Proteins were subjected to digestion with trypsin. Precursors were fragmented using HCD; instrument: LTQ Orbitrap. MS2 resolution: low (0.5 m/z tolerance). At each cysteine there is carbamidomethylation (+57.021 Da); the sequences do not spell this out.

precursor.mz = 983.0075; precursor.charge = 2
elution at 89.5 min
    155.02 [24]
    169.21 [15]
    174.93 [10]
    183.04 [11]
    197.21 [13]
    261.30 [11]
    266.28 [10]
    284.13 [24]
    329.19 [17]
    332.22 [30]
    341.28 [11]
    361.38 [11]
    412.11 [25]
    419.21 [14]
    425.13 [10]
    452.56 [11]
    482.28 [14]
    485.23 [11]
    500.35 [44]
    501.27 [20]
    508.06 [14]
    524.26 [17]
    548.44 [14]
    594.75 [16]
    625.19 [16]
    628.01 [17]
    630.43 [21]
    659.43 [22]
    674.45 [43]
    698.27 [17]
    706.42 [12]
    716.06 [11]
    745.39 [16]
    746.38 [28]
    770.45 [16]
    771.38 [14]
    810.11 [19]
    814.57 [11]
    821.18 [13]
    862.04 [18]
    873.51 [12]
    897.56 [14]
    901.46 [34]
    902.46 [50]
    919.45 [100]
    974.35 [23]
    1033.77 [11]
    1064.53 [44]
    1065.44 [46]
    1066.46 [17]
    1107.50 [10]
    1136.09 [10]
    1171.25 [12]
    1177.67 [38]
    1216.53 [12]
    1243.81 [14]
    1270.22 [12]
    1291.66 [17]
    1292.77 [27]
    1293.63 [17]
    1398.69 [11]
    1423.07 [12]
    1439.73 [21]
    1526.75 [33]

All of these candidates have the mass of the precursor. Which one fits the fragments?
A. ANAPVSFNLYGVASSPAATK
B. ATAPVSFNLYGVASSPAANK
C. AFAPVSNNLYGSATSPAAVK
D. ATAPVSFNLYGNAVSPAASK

B, that is, ATAPVSFNLYGVASSPAANK. How many b and y ions match? 0 for A, 10 for B, 3 for C and 7 for D.

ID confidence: confident, 99%
Ion assignments: 500.35 = y5 | 1064.53 = y11 | 674.45 = y7 or b7 | 1177.67 = y12 | 901.46 = y10 or b9 | 332.22 = y3 | 155.02 = b2-H2O | 501.27 = y5 isotope | 1291.66 = y13 or b13 | 770.45 = b8-H2O | 745.39 = y8 | 482.28 = y5-H2O | 873.51 = a9 | 261.30 = y2 | 341.28 = b4